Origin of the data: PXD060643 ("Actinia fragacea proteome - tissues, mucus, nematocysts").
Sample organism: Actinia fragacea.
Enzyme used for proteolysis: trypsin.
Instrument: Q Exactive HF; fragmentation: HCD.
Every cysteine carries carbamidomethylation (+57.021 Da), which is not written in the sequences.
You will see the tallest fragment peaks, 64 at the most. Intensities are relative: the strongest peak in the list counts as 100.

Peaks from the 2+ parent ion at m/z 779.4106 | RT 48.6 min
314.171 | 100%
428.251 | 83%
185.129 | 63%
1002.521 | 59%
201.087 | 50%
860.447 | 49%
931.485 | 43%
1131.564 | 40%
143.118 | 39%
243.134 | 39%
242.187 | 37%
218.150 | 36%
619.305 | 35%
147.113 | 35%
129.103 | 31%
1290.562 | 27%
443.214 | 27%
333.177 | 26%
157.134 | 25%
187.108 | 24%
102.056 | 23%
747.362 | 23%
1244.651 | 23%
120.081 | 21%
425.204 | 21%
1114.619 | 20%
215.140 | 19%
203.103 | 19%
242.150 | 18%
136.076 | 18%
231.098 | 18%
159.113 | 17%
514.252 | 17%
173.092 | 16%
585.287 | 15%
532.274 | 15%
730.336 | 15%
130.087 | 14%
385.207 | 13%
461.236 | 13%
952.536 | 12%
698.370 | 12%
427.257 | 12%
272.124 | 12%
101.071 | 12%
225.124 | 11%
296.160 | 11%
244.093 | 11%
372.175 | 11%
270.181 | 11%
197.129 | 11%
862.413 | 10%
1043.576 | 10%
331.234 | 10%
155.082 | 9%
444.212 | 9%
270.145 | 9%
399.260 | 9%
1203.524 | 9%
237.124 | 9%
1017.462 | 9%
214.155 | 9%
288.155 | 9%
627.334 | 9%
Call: IAELEAALQSAQN[+0.9840]AK - 99%
PTMs: deamidation on N13
Share of listed intensity explained: 66%
Cleavages seen: 13 of 14
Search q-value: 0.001
Precursor neutral mass: 1556.807 Da
Peak assignments: 314.171 b3, 185.129 b2, 1002.521 y10, 201.087 int AE, 860.447 y8, 931.485 y9, 1131.564 y11, 243.134 int EL, 218.150 y2, 619.305 y6, 147.113 y1, 129.103 y1-H2O, 443.214 int AELE, 333.177 y3, 157.134 a2, 102.056 imm E, 747.362 y7, 1244.651 y12, 215.140 int EL-CO, 242.150 int LQ, 173.092 int AE-CO, 532.274 y5, 730.336 y7-NH3, 130.087 y1-NH3, 385.207 int LEAA, 461.236 y4, 698.370 b7, 427.257 b4, 272.124 int EAA, 101.071 imm Q, 225.124 int EL-H2O, 296.160 b3-H2O, 244.093 int QN[+0.9840], 372.175 int ELE, 444.212 y4-NH3, 399.260 a4, 214.155 int LQ-CO, 627.334 b6